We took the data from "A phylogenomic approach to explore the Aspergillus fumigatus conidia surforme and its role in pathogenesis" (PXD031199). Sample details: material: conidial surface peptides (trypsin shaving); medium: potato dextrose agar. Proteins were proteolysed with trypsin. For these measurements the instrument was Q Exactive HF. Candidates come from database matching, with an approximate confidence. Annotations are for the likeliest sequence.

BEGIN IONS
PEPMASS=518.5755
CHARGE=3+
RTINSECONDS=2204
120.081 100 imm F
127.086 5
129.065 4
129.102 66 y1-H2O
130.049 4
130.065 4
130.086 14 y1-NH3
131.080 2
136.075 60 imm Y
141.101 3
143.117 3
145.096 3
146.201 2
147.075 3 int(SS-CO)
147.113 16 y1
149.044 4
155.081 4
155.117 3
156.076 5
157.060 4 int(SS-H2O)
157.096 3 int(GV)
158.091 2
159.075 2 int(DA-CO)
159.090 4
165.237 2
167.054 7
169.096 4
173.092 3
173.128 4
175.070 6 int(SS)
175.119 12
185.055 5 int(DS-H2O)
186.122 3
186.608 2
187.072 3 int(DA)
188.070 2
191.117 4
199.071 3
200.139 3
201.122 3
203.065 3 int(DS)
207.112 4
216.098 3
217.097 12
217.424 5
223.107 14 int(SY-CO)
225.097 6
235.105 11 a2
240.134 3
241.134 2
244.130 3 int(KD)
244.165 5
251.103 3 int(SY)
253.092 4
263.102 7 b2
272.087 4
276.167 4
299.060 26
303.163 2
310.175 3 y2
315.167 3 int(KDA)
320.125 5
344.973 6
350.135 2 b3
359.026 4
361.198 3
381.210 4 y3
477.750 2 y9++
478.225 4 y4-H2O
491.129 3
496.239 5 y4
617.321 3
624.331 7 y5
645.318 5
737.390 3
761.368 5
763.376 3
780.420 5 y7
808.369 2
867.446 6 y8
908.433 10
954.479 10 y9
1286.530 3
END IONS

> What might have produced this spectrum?
FDSSYSSGVKDAYK (firm, 99%)